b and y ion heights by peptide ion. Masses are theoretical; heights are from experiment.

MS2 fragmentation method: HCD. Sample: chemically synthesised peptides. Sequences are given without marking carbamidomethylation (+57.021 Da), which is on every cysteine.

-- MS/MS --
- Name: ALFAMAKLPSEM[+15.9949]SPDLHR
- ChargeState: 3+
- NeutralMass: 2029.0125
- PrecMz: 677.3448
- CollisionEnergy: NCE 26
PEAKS
(175.119,8) = y_1+
(185.128,40) = b_2+
(312.178,4) = y_2+
(319.174,8) = y_5++
(332.197,38) = b_3+
(362.690,2) = y_6++
(403.234,21) = b_4+
(425.262,8) = y_3+
(436.208,6) = y_7++
(500.729,2) = y_8++
(534.274,8) = b_5+
(540.289,2) = y_4+
(592.772,25) = y_10++
(605.312,7) = b_6+
(637.342,26) = y_5+
(649.314,17) = y_11++
(713.361,23) = y_12++
(724.374,14) = y_6+
(733.407,1) = b_7+
(748.880,55) = y_13++
(814.400,90) = y_14++
(846.491,12) = b_8+
(849.919,88) = y_15++
(871.409,8) = y_7+
(923.453,100) = y_16++
(1184.536,35) = y_10+
(1297.620,6) = y_11+

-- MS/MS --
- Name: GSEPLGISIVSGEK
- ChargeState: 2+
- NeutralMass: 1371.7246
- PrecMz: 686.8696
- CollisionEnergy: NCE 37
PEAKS
(145.061,11) = b_2+
(147.113,17) = y_1+
(274.103,5) = b_3+
(276.155,5) = y_2+
(333.177,15) = y_3+
(420.209,52) = y_4+
(519.277,41) = y_5+
(550.322,15) = y_11++
(632.361,14) = y_6+
(719.393,74) = y_7+
(832.477,16) = y_8+
(889.499,100) = y_9+
(1002.583,37) = y_10+
(1099.636,33) = y_11+

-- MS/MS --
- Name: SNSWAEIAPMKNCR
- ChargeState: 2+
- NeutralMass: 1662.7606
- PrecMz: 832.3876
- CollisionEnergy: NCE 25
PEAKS
(175.119,5) = y_1+
(202.082,7) = b_2+
(289.114,19) = b_3+
(335.150,4) = y_2+
(449.193,9) = y_3+
(475.194,4) = b_4+
(546.231,9) = b_5+
(559.776,4) = y_9++
(577.287,3) = y_4+
(595.294,10) = y_10++
(675.273,15) = b_6+
(688.334,19) = y_11++
(708.328,3) = y_5+
(731.850,23) = y_12++
(788.357,8) = b_7+
(805.381,100) = y_6+
(859.394,16) = b_8+
(876.418,91) = y_7+
(989.502,38) = y_8+
(1118.545,43) = y_9+
(1189.582,37) = y_10+
(1375.661,6) = y_11+

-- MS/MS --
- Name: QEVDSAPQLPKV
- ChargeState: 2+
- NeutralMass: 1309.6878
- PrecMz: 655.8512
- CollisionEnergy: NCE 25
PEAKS
(118.086,1) = y_1+
(246.181,9) = y_2+
(258.108,41) = b_2+
(341.218,4) = y_6++
(343.234,100) = y_3+
(357.177,16) = b_3+
(376.737,1) = y_7++
(420.253,1) = y_8++
(456.318,16) = y_4+
(472.204,3) = b_4+
(477.766,1) = y_9++
(527.301,3) = y_10++
(559.236,2) = b_5+
(584.377,3) = y_5+
(597.312,3) = b_11++
(630.273,6) = b_6+
(681.429,100) = y_6+
(727.326,1) = b_7+
(752.466,21) = y_7+
(839.499,31) = y_8+
(855.384,1) = b_8+
(954.525,52) = y_9+
(968.468,6) = b_9+
(1053.594,42) = y_10+
(1182.636,4) = y_11+

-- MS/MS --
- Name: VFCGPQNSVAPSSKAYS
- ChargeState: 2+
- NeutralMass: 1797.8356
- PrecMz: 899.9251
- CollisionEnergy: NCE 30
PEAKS
(247.144,25) = b_2+
(269.113,7) = y_2+
(407.175,16) = b_3+
(464.196,4) = b_4+
(468.245,13) = y_4+
(555.277,12) = y_5+
(642.309,7) = y_6+
(668.331,6) = y_13++
(689.308,6) = b_6+
(696.841,2) = y_14++
(739.362,100) = y_7+
(776.857,3) = y_15++
(803.350,4) = b_7+
(810.399,44) = y_8+
(890.383,4) = b_8+
(909.468,8) = y_9+
(989.451,3) = b_9+
(996.500,15) = y_10+
(1060.488,3) = b_10+
(1110.543,8) = y_11+
(1238.601,2) = y_12+
(1335.654,8) = y_13+
(1392.675,12) = y_14+
(1552.706,4) = y_15+